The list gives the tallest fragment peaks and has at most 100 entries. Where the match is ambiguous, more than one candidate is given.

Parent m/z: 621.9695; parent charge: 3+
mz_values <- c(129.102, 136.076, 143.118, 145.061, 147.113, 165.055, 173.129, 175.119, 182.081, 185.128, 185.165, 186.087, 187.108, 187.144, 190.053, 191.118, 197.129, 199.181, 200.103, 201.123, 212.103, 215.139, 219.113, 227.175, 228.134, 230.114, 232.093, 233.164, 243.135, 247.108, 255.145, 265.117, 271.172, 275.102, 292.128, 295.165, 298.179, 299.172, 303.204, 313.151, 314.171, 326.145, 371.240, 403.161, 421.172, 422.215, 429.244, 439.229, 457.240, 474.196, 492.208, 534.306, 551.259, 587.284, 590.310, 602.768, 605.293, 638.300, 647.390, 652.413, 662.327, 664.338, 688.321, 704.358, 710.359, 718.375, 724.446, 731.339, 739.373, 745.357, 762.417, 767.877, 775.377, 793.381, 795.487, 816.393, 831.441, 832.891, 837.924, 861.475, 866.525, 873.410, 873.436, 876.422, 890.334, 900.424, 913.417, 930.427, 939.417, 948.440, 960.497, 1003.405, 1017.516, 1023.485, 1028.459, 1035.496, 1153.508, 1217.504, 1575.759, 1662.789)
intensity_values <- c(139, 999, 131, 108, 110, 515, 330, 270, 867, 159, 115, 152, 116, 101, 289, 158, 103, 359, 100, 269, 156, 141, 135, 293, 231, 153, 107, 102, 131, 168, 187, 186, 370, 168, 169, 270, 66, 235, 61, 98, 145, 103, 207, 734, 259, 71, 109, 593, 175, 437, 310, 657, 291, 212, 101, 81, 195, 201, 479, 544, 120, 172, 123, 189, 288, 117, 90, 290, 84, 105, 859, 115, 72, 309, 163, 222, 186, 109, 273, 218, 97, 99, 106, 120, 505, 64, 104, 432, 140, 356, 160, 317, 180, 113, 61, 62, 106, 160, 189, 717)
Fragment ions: immonium Y 136.076, y6 762.417, y4 534.306, b7 890.334, y5 647.390, b8 1003.405, b1 190.053, y14++ 837.924, y1 175.119, y7 861.475, y3 371.240, y2-NH3 255.145, b10 1217.504, b8-CH4SO 939.417, b10-CH4SO 1153.508
Top candidate: (ac)-M(ox)ENDRGEIVDLYVPR (near certain)
Modified residues: acetylation on the N-terminus and oxidation on M1
Error: +1.8 ppm
Explained intensity: 25%
Cleavages seen: 8 of 14
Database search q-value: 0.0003

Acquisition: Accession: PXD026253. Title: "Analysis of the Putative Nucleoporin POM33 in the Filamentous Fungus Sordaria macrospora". Organism of origin: Sordaria macrospora. Sample details: material: mycelium; medium: biomalt maize medium (BMM), liquid; time: 3 days growth; extract: anti-TagRFP-T pulldown, in-gel tryptic digest. Peptides were generated by digestion with trypsin. Measurements were performed with Q Exactive HF as the instrument. Note that fragments of known charge are reported as if singly charged.